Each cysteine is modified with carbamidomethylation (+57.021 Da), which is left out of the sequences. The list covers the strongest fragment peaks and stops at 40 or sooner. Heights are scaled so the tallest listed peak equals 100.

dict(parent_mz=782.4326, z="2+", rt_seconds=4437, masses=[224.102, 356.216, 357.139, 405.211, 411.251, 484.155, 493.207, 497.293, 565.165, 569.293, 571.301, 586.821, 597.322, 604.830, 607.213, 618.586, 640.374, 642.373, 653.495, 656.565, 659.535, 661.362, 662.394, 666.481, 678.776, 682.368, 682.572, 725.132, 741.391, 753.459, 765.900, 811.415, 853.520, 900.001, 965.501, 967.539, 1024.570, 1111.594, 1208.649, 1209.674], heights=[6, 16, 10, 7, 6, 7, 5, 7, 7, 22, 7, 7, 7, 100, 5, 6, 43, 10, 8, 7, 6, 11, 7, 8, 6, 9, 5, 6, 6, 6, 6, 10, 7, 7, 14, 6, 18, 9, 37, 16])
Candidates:
1) ELLPSGDVIPWIPK (probable)
Elemental formula: C75H118N16O20
Monoisotopic mass: 1562.8708 Da
Explained intensity: 55%
Ions assigned: {"y5+": 640.374, "y6+": 753.459, "y8+": 967.539, "y9+": 1024.570, "y10+": 1111.594, "y11+": 1208.649, "y11++": 604.830, "y12++": 661.362, "b3+": 356.216, "b6+": 597.322, "b8+": 811.415, "int. PSGD": 357.139}

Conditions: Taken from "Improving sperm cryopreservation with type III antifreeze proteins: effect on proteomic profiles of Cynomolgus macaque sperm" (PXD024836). Recorded for this sample: organism: Macaca fascicularis; material: sperm. Proteins were digested with trypsin. MS/MS acquired on timsTOF Pro.